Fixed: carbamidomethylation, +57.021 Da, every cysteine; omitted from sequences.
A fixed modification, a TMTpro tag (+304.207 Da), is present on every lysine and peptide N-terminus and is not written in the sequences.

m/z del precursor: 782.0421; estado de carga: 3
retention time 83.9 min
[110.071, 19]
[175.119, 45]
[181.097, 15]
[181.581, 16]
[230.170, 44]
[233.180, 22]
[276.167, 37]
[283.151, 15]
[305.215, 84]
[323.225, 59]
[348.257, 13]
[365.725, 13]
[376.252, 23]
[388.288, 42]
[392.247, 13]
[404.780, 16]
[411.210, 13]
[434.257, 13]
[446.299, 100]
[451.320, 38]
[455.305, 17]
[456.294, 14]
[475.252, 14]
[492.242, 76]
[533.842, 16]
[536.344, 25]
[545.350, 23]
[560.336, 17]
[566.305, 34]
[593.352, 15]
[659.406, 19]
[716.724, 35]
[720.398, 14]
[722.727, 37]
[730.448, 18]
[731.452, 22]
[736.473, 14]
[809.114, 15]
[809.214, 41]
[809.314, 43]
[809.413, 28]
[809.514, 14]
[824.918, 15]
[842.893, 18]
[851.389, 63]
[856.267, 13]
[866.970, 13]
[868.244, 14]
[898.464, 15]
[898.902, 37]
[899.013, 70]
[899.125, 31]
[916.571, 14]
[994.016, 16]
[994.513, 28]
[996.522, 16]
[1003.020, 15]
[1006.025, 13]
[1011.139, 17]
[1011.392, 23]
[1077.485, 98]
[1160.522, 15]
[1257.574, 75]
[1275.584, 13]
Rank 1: AKT(+79.97)PT(+79.97)PEPFDSETR (confidence 0.99)
Monoisotopic mass: 2343.1046 Da
Precursor error: -0.1 ppm
Matched intensity: 35%
Cleavages seen: 7 of 13
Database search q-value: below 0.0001
Species: Homo sapiens
Neutral mass: 2343.104 Da
Fragment ions: 175.119 = y(1), 276.167 = y(2), 305.215 = cleaved tag, 348.257 = a(1), 376.252 = b(1), 404.780 = b(2)^2+, 446.299 = b(3)-H3PO4^2+, 492.242 = y(4), 851.389 = y(7), 1077.485 = y(9), 1160.522 = y(10)-H3PO4, 1257.574 = y(11)-H3PO4

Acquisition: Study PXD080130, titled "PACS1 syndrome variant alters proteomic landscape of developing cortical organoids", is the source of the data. The origin of the sample is Homo sapiens. Experimental condition: material: cortical organoids. Digestion enzyme: trypsin. How were the spectra acquired? On Orbitrap Fusion Lumos, using HCD.